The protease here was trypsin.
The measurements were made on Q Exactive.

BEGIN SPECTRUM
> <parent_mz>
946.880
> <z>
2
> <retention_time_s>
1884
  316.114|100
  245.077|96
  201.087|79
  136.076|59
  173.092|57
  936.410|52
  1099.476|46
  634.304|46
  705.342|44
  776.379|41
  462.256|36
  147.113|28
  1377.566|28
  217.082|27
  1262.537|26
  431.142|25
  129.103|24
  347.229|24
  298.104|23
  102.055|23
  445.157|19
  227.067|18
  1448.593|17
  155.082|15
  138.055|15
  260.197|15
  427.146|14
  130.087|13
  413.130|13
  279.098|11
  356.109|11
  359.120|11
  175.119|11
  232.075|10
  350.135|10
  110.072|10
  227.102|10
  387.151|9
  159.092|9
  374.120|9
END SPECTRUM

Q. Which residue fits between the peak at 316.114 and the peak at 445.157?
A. It works out to 129.043, which fits glutamate (E) (residue mass 129.043).

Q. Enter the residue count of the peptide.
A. Its length is 17 residues.

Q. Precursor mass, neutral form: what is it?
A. Take the m/z, subtract 1.00728, multiply what remains by 2, and you get 1891.745 Da.

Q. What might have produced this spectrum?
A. AEDEADYYC[+57.0215]AAGDSSLR, strong, 90%

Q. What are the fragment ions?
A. 316.114 b3; 245.077 int ED; 201.087 b2; 136.076 Imm-Y; 173.092 a2; 936.410 y9; 1099.476 y10; 634.304 y6; 705.342 y7; 776.379 y8; 462.256 y4; 1377.566 y12; 217.082 int ED-28; 1262.537 y11; 298.104 b3-18; 102.055 Imm-E; 445.157 b4; 227.067 int ED-18; 1448.593 y13; 427.146 b4-18; 279.098 int DY; 356.109 int EDE-18; 175.119 y1; 232.075 int C[+57.0215]A; 350.135 int ADY; 374.120 int EDE